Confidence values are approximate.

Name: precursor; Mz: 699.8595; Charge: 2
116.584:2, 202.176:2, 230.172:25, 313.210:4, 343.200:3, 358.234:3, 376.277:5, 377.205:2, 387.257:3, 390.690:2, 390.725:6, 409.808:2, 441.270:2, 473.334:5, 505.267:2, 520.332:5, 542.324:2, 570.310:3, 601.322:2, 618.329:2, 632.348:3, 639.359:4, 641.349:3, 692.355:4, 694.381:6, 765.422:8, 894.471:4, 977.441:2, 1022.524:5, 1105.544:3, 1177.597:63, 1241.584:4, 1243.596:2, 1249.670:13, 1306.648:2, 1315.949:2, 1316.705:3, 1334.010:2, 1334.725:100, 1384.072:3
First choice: (+229.16)-M(+15.99)QEAC(+71.04)GSK(+229.16) (confidence 90%)
Mods: a TMT 6/10/11-plex tag on the N-terminus, oxidation on M1, propionamide on C5 and a TMT 6/10/11-plex tag on K8
Chemical formula: C51[13C]8H101N13[15N]2O19S2
Calculated mass: 1397.7049 Da
Mass error: -0.3 ppm
Explained intensity: 23%
From protein: Ras GTPase-activating protein 3 (Rasa3, Q60790)
Location: 747-754
Species: Mus musculus
Precursor neutral mass: 1397.704 Da
Residues whose order the peaks leave open: G6-S7
Peak annotations:
116.584:2 none, 202.176:2 none, 230.172:25 intact tag, 313.210:4 none, 343.200:3 none, 358.234:3 none, 376.277:5 y(1), 377.205:2 b(1), 387.257:3 none, 390.690:2 none, 390.725:6 none, 409.808:2 none, 441.270:2 b(2)-CH4SO, 473.334:5 none, 505.267:2 b(2), 520.332:5 y(3), 542.324:2 none, 570.310:3 b(3)-CH4SO, 601.322:2 none, 618.329:2 none, 632.348:3 none, 639.359:4 none, 641.349:3 b(4)-CH4SO, 692.355:4 none, 694.381:6 y(4), 765.422:8 y(5), 894.471:4 y(6), 977.441:2 none, 1022.524:5 y(7), 1105.544:3 none, 1177.597:63 none, 1241.584:4 none, 1243.596:2 none, 1249.670:13 none, 1306.648:2 none, 1315.949:2 none, 1316.705:3 none, 1334.010:2 none, 1334.725:100 none, 1384.072:3 none

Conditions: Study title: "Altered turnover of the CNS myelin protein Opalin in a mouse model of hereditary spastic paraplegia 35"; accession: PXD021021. The sample derives from Mus musculus. Recorded for this sample: material: brain myelin; mixed conditions: wild type and FA2H knockout at 6, 13 and 17 months. The protease here was trypsin. Note that the instrument was LTQ Orbitrap Velos. The peak lists were processed by MaxQuant, which moves fragments of known charge to their 1+ m/z.